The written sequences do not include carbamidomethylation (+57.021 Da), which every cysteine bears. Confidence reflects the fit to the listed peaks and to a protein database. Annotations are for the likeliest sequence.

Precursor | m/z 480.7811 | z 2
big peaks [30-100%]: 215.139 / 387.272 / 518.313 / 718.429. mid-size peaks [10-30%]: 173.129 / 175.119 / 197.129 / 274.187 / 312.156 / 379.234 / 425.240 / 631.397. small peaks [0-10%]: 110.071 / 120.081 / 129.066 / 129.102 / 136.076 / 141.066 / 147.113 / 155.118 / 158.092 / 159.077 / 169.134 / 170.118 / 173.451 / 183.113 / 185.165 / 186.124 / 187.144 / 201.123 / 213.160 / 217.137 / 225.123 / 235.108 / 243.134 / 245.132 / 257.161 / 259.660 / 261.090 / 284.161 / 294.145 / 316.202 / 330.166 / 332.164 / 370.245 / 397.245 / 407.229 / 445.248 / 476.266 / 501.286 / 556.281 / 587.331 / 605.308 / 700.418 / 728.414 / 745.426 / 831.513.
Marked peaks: 175.119 -> y1, 274.187 -> y2, 387.272 -> y3, 518.313 -> y4, 259.660 -> y4(2+), 631.397 -> y5, 316.202 -> y5(2+), 718.429 -> y6, 831.513 -> y7, 243.134 -> b2, 330.166 -> b3, 158.092 -> y1-NH3, 257.161 -> y2-NH3, 370.245 -> y3-NH3, 501.286 -> y4-NH3, 700.418 -> y6-H2O, 225.123 -> b2-H2O, 312.156 -> b3-H2O, 425.240 -> b4-H2O, 556.281 -> b5-H2O, 215.139 -> a2, 173.129 -> int LS-CO, 183.113 -> int LS-H2O, 185.165 -> int LV-CO, 201.123 -> int LS, 213.160 -> int LV, 217.137 -> int LM-CO, 245.132 -> int LM, 332.164 -> int SLM, 445.248 -> int LSLM
Putative IDs:
  ELSLMLVR, probability 99%
Theoretical neutral mass: 959.5474 Da | Precursor mass error: +0.3 ppm | Matched intensity: 83% | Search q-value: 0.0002

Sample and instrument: The study's record names Sulfurospirillum multivorans and Sulfurospirillum cavolei NBRC 109482. The peptides come from proteins digested with trypsin. Note that the data were acquired on Orbitrap Fusion with HCD fragmentation.